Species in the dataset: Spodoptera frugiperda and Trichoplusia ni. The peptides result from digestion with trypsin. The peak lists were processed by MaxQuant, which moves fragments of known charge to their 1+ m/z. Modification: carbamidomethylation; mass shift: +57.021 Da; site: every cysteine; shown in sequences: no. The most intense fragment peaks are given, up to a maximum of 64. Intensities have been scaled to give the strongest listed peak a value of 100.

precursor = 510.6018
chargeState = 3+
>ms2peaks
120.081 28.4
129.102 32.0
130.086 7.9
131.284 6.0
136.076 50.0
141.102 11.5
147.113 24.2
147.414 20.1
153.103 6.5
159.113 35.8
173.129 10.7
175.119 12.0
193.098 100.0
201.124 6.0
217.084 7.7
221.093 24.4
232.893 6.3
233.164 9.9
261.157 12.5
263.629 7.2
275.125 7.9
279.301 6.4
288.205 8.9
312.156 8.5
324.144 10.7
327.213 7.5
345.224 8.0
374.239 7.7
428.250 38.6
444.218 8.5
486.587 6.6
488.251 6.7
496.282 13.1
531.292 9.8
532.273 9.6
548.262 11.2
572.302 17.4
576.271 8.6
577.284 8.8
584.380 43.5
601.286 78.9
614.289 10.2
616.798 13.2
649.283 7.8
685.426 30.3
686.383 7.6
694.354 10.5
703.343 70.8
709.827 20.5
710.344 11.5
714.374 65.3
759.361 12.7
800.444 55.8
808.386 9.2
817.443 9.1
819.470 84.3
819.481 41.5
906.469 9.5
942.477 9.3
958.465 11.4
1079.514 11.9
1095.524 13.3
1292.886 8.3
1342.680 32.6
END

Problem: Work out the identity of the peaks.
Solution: 601.29: b5 | 703.34: y7 | 714.37: b6 | 428.25: y4 | 129.10: y1-H2O | 147.11: y1 | 572.30: y6 | 130.09: y1-NH3 | 327.21: b3

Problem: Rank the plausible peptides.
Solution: RAVCNLIMGSPPSK
Conf.: secure, 99%

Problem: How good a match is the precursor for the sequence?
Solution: The deviation from the calculated m/z of 510.6024 is -1.2 ppm.

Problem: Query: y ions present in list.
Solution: y1, y4, y6 and y7.

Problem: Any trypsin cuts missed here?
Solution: The sequence shows 1: after R1.

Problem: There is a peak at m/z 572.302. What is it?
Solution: That's y6 at m/z 572.302, in other words the last 6 residues (GSPPSK), charge 1+.